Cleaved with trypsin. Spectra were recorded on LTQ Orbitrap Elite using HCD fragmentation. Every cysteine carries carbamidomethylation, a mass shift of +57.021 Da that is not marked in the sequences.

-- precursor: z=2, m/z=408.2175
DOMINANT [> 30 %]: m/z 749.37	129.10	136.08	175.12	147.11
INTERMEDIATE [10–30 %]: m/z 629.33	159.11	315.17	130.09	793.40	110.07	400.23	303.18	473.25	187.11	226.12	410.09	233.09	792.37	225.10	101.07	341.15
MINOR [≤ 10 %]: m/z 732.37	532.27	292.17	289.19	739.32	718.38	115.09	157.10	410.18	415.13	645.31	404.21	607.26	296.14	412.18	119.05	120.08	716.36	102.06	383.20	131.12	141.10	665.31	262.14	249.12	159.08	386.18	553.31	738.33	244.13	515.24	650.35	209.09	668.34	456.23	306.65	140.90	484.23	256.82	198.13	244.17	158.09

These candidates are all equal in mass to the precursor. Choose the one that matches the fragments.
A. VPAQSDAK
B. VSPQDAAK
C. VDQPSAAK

Selected: B, VSPQDAAK. Matched b and y ions stand at 2 for A, 8 for B and 3 for C.

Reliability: 99%
Annotation:
| m/z | ion |
|---|---|
| 129.10 | y1-H2O |
| 147.11 | y1 |
| 629.33 | y6 |
| 159.11 | a2 |
| 315.17 | y6++ |
| 130.09 | y1-NH3 |
| 187.11 | b2 |
| 101.07 | immonium Q |
| 341.15 | internal-PQD |
| 532.27 | y5 |
| 289.19 | y3 |
| 404.21 | y4 |
| 412.18 | internal-PQDA |
| 716.36 | y7 |
| 515.24 | y5-NH3 |
| 306.65 | y6-NH3++ |